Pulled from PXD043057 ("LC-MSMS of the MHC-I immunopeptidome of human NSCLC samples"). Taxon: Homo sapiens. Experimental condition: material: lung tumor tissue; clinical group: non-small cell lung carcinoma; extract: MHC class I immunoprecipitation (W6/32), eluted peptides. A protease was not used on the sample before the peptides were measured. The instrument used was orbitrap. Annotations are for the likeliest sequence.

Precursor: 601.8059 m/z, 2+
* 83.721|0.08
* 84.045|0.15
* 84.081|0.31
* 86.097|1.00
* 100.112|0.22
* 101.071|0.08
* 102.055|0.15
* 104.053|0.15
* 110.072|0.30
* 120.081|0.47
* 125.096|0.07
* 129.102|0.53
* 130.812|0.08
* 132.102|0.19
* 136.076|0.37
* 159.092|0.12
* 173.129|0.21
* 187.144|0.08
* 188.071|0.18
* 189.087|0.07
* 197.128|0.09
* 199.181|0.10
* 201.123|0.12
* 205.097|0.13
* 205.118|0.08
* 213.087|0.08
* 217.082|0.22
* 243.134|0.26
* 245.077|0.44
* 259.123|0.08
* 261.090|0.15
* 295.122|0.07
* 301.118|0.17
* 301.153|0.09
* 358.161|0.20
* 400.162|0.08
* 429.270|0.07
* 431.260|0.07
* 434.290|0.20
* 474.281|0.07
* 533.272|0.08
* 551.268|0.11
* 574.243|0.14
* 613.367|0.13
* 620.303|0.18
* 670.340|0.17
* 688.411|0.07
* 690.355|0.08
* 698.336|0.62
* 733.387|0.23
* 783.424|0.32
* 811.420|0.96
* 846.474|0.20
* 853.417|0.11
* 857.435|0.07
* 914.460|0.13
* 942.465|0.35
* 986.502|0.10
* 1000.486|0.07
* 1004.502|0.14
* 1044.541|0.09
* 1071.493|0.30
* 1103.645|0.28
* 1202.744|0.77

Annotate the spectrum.
mz,ion
132.102,y1 +L
551.268,b4
698.336,b5 +F
811.420,b6 +L
942.465,b7 +M
243.134,y2-H2O
102.055,a1
670.340,a5
783.424,a6
914.460,a7
84.045,Imm-E-H2O
86.097,Imm-L/I
101.071,Imm-Q
104.053,Imm-M
110.072,Imm-H
120.081,Imm-F

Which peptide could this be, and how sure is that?
ERHQFLMEL (highly likely)

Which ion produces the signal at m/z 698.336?
The ion observed at m/z 698.336 is b5. It represents the first 5 residues (ERHQF), charge 1+.

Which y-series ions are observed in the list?
y1.

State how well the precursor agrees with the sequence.
Against the calculated m/z of 601.8030, the error is +4.9 ppm.

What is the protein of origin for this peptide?
Inactive glycosyltransferase 25 family member 3 (CERCAM, Q5T4B2), residues 117 to 125.